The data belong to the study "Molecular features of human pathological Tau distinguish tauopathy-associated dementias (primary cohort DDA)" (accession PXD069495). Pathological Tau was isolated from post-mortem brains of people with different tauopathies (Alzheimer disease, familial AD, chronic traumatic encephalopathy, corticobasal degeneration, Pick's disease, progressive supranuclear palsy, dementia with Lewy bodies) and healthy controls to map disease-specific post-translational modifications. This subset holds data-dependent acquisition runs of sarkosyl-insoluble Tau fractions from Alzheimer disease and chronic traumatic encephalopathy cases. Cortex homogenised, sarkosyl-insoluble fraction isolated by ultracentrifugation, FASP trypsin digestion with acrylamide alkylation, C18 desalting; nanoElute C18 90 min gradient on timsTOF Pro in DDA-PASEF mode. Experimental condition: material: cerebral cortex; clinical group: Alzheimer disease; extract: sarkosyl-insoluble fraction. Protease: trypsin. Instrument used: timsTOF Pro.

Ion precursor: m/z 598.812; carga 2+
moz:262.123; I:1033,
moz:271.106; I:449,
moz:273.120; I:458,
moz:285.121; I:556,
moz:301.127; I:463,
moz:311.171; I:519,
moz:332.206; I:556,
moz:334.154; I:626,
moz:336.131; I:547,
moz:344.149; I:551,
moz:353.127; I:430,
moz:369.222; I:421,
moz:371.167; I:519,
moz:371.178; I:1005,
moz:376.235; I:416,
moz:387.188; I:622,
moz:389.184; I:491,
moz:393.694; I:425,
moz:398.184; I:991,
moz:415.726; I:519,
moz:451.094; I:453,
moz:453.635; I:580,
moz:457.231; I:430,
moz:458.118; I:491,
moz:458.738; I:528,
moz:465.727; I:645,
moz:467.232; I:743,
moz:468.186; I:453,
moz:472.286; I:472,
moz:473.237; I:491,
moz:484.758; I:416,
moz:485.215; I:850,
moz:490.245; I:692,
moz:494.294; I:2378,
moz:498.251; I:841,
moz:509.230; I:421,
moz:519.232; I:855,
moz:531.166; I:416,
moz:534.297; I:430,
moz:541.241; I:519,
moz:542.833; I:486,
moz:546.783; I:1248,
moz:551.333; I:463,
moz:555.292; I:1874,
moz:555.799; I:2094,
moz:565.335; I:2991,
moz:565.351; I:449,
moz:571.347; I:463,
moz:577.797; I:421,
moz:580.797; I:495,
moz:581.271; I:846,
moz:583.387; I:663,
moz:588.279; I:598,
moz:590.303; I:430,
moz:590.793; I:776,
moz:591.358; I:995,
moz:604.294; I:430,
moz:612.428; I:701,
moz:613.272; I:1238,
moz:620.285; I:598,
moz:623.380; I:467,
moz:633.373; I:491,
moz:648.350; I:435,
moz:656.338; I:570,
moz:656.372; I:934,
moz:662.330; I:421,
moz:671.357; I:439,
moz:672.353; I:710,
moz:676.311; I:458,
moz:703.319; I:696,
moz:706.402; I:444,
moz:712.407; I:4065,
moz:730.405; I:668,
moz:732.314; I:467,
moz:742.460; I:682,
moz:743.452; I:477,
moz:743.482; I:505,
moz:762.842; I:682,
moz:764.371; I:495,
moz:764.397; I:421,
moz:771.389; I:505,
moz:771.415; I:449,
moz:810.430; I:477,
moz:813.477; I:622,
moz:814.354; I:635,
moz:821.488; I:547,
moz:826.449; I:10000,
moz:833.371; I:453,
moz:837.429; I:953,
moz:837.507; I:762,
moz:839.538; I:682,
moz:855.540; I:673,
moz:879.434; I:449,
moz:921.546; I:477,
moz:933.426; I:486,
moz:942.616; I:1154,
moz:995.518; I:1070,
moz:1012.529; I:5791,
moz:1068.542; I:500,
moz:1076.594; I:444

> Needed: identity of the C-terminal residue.
It is lysine (K).

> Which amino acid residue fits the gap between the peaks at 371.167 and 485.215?
Delta = 114.048; match: asparagine (N) (residue mass 114.043).

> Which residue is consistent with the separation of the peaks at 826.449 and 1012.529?
A difference of 186.080 is observed; it matches tryptophan (W), residue mass 186.079.

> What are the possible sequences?
1. SPWNFAFTVK, probability 0.99

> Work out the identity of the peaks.
y4 = 494.294; y5 = 565.335; y6 = 712.407; y7 = 826.449; y8 = 1012.529; y9++ = 555.292; b3 = 371.167; b4 = 485.215; b6 = 703.319; y8-NH3 = 995.518; y8-NH3++ = 498.251; y9-NH3++ = 546.783; b4-NH3 = 468.186; b7-NH3 = 833.371; b8-H2O = 933.426; parent-NH3++ = 590.303; int WN = 301.127; int PWN = 398.184; int FAFT = 467.232; int WNFA = 519.232; y9++ isotope = 555.799

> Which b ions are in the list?
b3, b4 and b6.

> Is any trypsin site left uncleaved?
No missed cleavages.

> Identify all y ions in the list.
y4, y5, y6, y7, y8 and y9.